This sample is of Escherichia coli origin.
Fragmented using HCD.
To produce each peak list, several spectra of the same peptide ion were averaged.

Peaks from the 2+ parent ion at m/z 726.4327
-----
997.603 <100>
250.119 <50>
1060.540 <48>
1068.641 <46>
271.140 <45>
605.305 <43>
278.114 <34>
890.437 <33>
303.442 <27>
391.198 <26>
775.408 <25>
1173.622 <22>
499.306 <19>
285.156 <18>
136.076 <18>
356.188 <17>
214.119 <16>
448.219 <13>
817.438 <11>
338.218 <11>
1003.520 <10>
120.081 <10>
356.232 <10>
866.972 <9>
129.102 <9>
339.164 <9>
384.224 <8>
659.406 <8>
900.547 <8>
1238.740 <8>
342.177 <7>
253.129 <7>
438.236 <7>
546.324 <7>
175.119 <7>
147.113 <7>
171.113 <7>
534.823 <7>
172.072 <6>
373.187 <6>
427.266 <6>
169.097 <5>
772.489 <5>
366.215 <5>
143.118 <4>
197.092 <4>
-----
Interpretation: VNGIAPGAILTNALK (confidence 99%)
PTMs: none
Monoisotopic mass: 1450.8508 Da
Matched intensity: 45%
Order taken from the database: V1-N2, G7-A8, T11-L14
Labelled peaks:
y1: 147.113
y5: 546.324
y6: 659.406
y7: 772.489
y9: 900.547
y10: 997.603
y10^2+: 499.306
y11: 1068.641
y11^2+: 534.823
y13: 1238.740
b2: 214.119
b3: 271.140
b4: 384.224
y1-18: 129.102
y4-18: 427.266
b2-17: 197.092
b3-18: 253.129
b4-18: 366.215
b5-17: 438.236
a4: 356.232
int. NGI: 285.156
int. NGIA: 356.188